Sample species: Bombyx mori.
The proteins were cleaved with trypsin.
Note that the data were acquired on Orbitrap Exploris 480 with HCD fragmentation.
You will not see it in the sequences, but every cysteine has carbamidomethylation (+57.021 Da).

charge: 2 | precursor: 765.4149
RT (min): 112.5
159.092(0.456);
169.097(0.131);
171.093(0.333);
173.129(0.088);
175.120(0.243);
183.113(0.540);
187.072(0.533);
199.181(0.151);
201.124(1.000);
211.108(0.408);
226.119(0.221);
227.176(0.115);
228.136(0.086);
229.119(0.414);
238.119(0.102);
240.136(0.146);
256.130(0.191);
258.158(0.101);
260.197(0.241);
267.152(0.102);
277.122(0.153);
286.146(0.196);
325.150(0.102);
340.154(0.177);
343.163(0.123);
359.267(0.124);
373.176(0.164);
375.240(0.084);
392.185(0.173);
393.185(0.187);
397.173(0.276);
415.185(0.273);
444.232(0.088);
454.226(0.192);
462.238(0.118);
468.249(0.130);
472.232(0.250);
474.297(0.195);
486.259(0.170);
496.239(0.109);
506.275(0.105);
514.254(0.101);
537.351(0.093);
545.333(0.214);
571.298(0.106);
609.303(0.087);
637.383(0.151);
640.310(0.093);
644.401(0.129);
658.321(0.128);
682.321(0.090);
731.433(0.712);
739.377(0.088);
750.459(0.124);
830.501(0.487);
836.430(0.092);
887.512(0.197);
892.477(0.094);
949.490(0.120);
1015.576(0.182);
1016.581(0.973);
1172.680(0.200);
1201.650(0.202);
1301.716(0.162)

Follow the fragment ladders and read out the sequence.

Precursor m/z = 765.4149, charge = 2+, neutral mass = 1528.815 Da.

y series | from C-terminus | start H2O + H+ (19.018):
y2 260.197: +241.179 = a gap consistent with K + L/I
y3 359.267: +99.070 = V
y4 474.297: +115.030 = D
y5 545.333: +71.036 = A
y6 644.401: +99.068 = V
y7 731.433: +87.032 = S
y8 830.501: +99.068 = V
y9 1016.581: +186.080 = W
y ion 1172.680: +156.099 = a gap consistent with R, or G + V
y ion 1301.716: +129.036 = E
Last y ion to whole peptide (MH+): 228.11 = a gap consistent with D + L/I, or E + V, or M + P

b ladder as read from the N-terminus, with a proton (1.007) as the base:
b2 229.119: +228.112 = a gap consistent with D + L/I, or E + V, or M + P
b ion 415.185: +186.066 = a gap consistent with W, or A + D, or E + G
b ion 514.254: +99.069 = V

The complement of y 1172.680 lies 57.04 from b 415.185: G

Together the steps give [gap 228.112]EGVWVSVADV[gap 241.179], with each open stretch written as its mass.

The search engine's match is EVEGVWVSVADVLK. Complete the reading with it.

EV weighs 228.111, for the gap of 228.112.
LK weighs 241.179, for the gap of 241.179.
Its calculated mass is 1528.814 Da, and the precursor gives 1528.815.

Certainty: very strong
Explained peaks: 201.124 = a2; 1016.581 = y9; 731.433 = y7; 187.072 = internal-EG; 830.501 = y8; 159.092 = immonium W; 229.119 = b2; 211.108 = b2-H2O; 397.173 = b4-H2O; 415.185 = b4; 260.197 = y2; 545.333 = y5; 1172.680 = y11; 474.297 = y4; 340.154 = b3-H2O; 486.259 = a5; 373.176 = internal-SVAD; 1301.716 = y12; 644.401 = y6; 359.267 = y3; 496.239 = b5-H2O; 514.254 = b5; 682.321 = b6-H2O